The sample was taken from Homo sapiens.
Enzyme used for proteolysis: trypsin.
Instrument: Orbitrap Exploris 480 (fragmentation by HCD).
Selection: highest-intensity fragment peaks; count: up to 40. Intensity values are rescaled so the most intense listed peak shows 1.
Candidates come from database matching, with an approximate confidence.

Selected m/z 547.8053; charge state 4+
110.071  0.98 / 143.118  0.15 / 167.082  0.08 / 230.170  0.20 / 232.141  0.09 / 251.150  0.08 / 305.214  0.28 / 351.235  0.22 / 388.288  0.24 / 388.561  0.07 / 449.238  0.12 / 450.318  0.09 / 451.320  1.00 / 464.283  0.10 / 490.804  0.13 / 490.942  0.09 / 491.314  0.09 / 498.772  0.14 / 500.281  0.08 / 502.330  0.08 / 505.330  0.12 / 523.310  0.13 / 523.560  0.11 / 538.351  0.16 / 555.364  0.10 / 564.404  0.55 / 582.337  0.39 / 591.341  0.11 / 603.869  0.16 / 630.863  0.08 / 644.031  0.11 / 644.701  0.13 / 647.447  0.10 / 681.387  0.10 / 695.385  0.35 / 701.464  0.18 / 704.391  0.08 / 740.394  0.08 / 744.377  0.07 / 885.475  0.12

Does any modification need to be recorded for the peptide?
Yes, the peptide carries a TMTpro tag on the N-terminus, a TMTpro tag on K1, phosphorylation on S5 and a TMTpro tag on K10.

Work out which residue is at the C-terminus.
Lysine, i.e. K.

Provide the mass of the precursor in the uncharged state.
The expression (m/z − 1.00728) × 4 evaluates to 2187.192 Da.

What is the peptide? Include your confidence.
[TMTpro]-K[TMTpro]ENNS[Phospho]PEHLK[TMTpro]
Assignment confidence: 99%

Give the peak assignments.
y1: 451.32
imm H: 110.07
y2: 564.40
b5-H3PO4++: 582.34
b7-H3PO4++: 695.39
whole tag: 305.21
y3++: 351.24
y3: 701.46
parent-H3PO4++++: 523.31
b3++: 490.80
parent-H3PO4++++ 13C: 523.56
y5++: 464.28
b6-H3PO4++: 630.86
internal HL: 251.15
b7++: 744.38

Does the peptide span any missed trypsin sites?
The sequence shows 1: after K1.